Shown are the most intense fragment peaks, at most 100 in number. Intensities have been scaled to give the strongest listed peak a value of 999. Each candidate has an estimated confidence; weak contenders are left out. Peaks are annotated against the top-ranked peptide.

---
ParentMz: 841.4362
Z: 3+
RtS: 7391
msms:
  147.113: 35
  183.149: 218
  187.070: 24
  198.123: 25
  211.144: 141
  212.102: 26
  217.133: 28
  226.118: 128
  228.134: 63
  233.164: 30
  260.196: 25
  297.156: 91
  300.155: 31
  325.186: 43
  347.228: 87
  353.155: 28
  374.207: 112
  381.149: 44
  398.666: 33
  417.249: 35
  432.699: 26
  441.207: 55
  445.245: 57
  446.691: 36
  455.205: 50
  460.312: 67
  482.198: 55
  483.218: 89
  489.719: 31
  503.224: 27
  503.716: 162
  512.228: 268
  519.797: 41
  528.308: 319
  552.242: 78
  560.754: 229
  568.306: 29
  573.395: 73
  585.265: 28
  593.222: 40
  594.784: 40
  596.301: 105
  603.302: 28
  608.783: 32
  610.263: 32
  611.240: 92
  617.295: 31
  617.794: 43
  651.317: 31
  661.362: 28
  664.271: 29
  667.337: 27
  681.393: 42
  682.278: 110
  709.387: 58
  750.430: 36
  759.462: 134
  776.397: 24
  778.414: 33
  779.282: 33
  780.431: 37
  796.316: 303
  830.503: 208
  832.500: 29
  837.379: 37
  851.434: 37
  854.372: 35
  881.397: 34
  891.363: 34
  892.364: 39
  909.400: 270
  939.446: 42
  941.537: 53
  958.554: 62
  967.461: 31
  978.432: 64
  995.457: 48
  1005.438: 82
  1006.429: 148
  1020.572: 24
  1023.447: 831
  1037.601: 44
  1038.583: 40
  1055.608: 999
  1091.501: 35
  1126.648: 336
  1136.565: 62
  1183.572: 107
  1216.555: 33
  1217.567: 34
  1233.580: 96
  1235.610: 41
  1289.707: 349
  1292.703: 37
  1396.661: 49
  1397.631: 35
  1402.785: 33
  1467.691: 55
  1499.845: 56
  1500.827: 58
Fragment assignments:
y1	147.113
internal PL-CO	183.149
b2	187.070
internal PQ-CO	198.123
internal PL	211.144
internal NP	212.102
internal PQ	226.118
internal NL	228.134
y2	260.196
internal APQ	297.156
internal GEL	300.155
internal LNP	325.186
y3	347.228
a4	353.155
internal PLY	374.207
b4	381.149
b8^2	398.666
internal PLYA	445.245
b9-NH3^2	446.691
b9^2	455.205
y4	460.312
b5	482.198
internal PQAGE	483.218
b10-H2O^2	503.224
b10-NH3^2	503.716
b10^2	512.228
y10-NH3^2	519.797
y10^2	528.308
b11-NH3^2	552.242
b11^2	560.754
y5	573.395
internal PQAGEL	596.301
b12-NH3^2	608.783
b6	611.240
b12^2	617.295
b12^2+i	617.794
b7-H2O	664.271
b7	682.278
y14^2	750.430
y7	759.462
b8	796.316
y8	830.503
b9	909.400
y9-NH3	941.537
y9	958.554
a10	995.457
b10-H2O	1005.438
b10-NH3	1006.429
b10	1023.447
y10-H2O	1037.601
y10-NH3	1038.583
y10	1055.608
y11	1126.648
b12-NH3	1216.555
b12-NH3+i	1217.567
b12	1233.580
y12	1289.707
y13	1402.785
b14	1467.691
y14	1499.845
Proposed sequence: ADGHTEANLNPLYAPQAGELLSLK
Assignment confidence: confident
Alternative assignments: n/a
Modified residues: none | Error: +2.2 ppm | Matched intensity: 83% | Cleavages seen: 20 of 23 | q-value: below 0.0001 | Protein: oxoglutarate dehydrogenase (succinyl-transferring) (B9G79_05650, A0A1Z3N6K0) | Location: 65-88 | Taxon: Bdellovibrio bacteriovorus | Stretches of unproven order: A1-D2, G3-H4, G18-E19

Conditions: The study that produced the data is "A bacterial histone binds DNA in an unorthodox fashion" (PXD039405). The sample: organism: Bdellovibrio bacteriovorus; material: cells; extract: whole cell extract; method: Q Exactive, HCD, 120 min gradient. Digestion of the proteins employed trypsin. Precursors were fragmented using HCD.